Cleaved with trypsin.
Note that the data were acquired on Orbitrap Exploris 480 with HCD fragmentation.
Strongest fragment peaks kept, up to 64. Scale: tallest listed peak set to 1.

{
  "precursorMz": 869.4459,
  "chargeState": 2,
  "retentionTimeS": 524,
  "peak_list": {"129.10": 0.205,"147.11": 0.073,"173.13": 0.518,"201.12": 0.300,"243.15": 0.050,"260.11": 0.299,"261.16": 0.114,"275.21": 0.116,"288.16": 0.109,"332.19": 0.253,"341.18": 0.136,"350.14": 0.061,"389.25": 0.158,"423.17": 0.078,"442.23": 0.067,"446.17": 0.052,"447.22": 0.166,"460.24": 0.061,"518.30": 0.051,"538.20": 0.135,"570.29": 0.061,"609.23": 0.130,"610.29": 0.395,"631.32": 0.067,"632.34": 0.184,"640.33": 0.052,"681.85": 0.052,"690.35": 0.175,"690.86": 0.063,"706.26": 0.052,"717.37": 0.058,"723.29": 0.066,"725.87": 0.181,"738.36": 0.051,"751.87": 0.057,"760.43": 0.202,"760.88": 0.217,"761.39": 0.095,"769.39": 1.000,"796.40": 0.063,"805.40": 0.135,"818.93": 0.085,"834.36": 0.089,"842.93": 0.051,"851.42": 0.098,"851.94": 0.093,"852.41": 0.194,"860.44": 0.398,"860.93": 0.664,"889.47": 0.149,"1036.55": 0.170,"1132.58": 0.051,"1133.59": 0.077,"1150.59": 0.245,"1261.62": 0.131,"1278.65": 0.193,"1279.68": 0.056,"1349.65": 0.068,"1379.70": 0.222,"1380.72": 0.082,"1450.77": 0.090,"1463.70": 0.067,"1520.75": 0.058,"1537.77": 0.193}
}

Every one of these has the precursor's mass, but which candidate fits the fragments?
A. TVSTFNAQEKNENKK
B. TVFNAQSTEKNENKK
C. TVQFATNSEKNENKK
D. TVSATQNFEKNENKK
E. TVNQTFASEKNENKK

Choice D (TVSATQNFEKNENKK). Matched b and y ions per candidate: 16 for A, 14 for B, 14 for C, 22 for D and 14 for E.

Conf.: 99%
Annotated peaks: {"129.10": "y1-H2O", "147.11": "y1", "173.13": "a2", "201.12": "b2", "243.15": "internal KN", "275.21": "y2", "288.16": "b3", "341.18": "b4-H2O", "389.25": "y3", "442.23": "b5-H2O", "460.24": "b5", "518.30": "y4", "570.29": "b6-H2O", "631.32": "y10-NH3^2+", "632.34": "y5", "681.85": "y11-NH3^2+", "690.35": "y11^2+", "717.37": "y12-NH3^2+", "725.87": "y12^2+", "760.43": "y6", "760.88": "y13-NH3^2+", "769.39": "y13^2+", "796.40": "b14^2+", "818.93": "y14^2+", "860.44": "prec-H2O^2+", "860.93": "prec-NH3^2+", "889.47": "y7", "1036.55": "y8", "1132.58": "y9-H2O", "1150.59": "y9", "1261.62": "y10-NH3", "1278.65": "y10", "1349.65": "b12", "1379.70": "y11", "1463.70": "b13", "1520.75": "y13-NH3", "1537.77": "y13"}